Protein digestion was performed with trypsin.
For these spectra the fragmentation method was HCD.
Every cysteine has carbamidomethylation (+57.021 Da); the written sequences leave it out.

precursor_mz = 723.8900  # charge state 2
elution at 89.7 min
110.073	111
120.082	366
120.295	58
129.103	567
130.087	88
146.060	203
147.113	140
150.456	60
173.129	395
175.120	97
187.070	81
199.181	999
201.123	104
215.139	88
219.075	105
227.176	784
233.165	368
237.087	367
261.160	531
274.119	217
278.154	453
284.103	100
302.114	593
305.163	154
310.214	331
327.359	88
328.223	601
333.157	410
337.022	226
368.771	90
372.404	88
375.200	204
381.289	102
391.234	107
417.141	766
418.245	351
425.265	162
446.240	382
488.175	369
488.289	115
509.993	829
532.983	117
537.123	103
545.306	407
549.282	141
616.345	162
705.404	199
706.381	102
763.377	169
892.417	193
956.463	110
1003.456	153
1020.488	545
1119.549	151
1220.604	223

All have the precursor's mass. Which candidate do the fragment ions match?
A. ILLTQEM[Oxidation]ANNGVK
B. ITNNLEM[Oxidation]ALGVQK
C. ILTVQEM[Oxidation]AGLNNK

The answer is C.

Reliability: high
Peak assignments:
y1	147.113
y2	261.160
y3	375.200
y4	488.289
y5	545.306
y6	616.345
y7	763.377
y8	892.417
y9	1020.488
y10	1119.549
y11	1220.604
b2	227.176
b3	328.223
y1-H2O	129.103
y1-NH3	130.087
y9-NH3	1003.456
b3-H2O	310.214
a2	199.181